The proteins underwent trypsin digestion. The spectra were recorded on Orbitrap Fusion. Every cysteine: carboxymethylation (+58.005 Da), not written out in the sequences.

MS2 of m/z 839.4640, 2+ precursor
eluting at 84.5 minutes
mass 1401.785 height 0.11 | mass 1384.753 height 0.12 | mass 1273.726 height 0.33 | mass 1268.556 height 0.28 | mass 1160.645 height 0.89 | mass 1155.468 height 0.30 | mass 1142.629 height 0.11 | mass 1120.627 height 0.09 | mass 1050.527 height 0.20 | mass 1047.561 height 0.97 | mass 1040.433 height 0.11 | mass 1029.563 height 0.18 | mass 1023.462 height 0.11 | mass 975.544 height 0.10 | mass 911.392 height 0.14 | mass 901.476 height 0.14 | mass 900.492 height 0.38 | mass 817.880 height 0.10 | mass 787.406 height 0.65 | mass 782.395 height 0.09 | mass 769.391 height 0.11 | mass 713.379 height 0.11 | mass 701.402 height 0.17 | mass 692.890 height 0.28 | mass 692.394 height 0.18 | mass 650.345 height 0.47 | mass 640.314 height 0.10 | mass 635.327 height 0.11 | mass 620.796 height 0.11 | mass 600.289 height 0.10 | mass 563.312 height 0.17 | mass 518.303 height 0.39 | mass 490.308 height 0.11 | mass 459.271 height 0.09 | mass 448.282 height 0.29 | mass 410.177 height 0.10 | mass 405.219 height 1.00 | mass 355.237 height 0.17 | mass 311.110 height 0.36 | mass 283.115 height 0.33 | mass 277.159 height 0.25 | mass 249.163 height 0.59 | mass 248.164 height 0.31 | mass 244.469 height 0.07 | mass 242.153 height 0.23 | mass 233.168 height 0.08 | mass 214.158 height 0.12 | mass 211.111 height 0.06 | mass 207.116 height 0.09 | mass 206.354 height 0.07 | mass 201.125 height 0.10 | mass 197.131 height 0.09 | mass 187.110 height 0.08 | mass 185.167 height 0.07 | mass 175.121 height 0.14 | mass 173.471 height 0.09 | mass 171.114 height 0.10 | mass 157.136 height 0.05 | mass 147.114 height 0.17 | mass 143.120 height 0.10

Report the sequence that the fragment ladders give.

At charge 2+, a precursor m/z of 839.4640 gives a neutral mass of 1676.913 Da.

With water plus a proton (19.018) as the starting point, the y ladder from the C-terminus reads:
y1 147.114: +128.096 = K
y2 248.164: +101.050 = T
y4 448.282: +200.118 = a gap that fits L/I + S, or T + V (order open)
y5 563.312: +115.030 = maybe D
y6 650.345: +87.033 = S
y7 787.406: +137.061 = H
y8 900.492: +113.086 = L/I
y9 1047.561: +147.069 = F
y10 1160.645: +113.084 = L/I
y11 1273.726: +113.081 = L/I
y12 1401.785: +128.059 = Q
Last y ion to whole peptide (MH+): 276.14 = a gap that fits L/I + Y (order open)

b series, read from the N-terminus, starting from a proton (1.007):
b2 277.159: +276.152 = a gap that fits L/I + Y (order open)
b3 405.219: +128.060 = Q
b4 518.303: +113.084 = L/I

Reading, N- to C-terminus: <276.152>QLLFLHS<115.030><200.118>TK (unresolved stretches are given as masses). Each L may be isoleucine.

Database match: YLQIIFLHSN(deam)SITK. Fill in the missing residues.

Gap 276.152 -> YL (276.147)
Gap 115.030 -> N(deam) (115.027)
Gap 200.118 -> SI (200.116)
Whole peptide: calculated 1676.914 Da, measured 1676.913.

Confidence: confident, 99%
Explained peaks:
147.114 y1
248.164 y2
448.282 y4
563.312 y5
650.345 y6
787.406 y7
900.492 y8
1047.561 y9
1160.645 y10
1273.726 y11
1401.785 y12
701.402 y12(2+)
277.159 b2
405.219 b3
518.303 b4
769.391 y7-H2O
1142.629 y10-H2O
1384.753 y12-NH3
692.394 y12-H2O(2+)
692.890 y12-NH3(2+)
249.163 a2
490.308 a4
201.125 int SI
214.158 int LQ-CO
242.153 int LQ
355.237 int LQI